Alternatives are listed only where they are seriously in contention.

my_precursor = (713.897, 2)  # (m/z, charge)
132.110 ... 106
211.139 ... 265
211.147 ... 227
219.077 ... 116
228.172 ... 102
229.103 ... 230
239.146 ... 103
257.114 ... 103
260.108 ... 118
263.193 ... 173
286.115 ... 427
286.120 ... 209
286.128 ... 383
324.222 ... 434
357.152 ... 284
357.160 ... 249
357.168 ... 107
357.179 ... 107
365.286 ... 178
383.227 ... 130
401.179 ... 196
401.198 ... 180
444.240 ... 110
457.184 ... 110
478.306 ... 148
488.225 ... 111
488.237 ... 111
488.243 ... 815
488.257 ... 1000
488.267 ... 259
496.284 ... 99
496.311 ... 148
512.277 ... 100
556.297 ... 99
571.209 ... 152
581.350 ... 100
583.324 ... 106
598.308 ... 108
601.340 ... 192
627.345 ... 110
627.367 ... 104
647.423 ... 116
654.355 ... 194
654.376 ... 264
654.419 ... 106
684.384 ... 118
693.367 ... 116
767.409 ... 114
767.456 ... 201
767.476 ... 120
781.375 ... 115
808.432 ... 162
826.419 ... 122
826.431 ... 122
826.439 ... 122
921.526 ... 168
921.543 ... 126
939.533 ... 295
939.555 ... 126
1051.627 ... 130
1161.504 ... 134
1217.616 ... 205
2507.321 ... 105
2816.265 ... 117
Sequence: ATPLLMQALPMGAL, 90%
Modified residues: none
Elemental formula: C64H111N15O17S2
Calculated mass: 1425.7724 Da
Intensity explained: 32%
Bond coverage: 5 of 13
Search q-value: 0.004
From protein: HLA class II histocompatibility antigen gamma chain (CD74, P04233)
Location: 110-123
Order taken from the database: A1-L4, Q7-A8, P10-L14
Fragment matches:
y5: 488.257
internal PLL: 324.222
b9: 939.533
internal PMGA: 357.160
internal PMG: 286.120
internal PLLMQA: 654.355
y6: 601.340
b9-H2O: 921.526
b8-H2O: 808.432
b5: 496.311
b5-H2O: 478.306
b4: 383.227
b8: 826.439
internal MGA: 260.108
b6: 627.345
internal PLLMQ: 583.324

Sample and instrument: The biological material was derived from Homo sapiens. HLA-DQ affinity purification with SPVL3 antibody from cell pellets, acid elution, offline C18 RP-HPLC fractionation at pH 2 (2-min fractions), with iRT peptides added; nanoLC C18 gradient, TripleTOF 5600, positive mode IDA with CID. Experimental condition: run type: fraction series; strain: IHW09093; material: HLA-homozygous B lymphoblastoid cells; medium: RPMI with 15% fetal bovine serum and sodium pyruvate; extract: HLA-DQ-bound peptides (SPVL3 antibody affinity eluate); fraction: RP-HPLC fraction 28. Which protease was used? None; the peptides were measured undigested. The peptides were measured on TripleTOF 5600.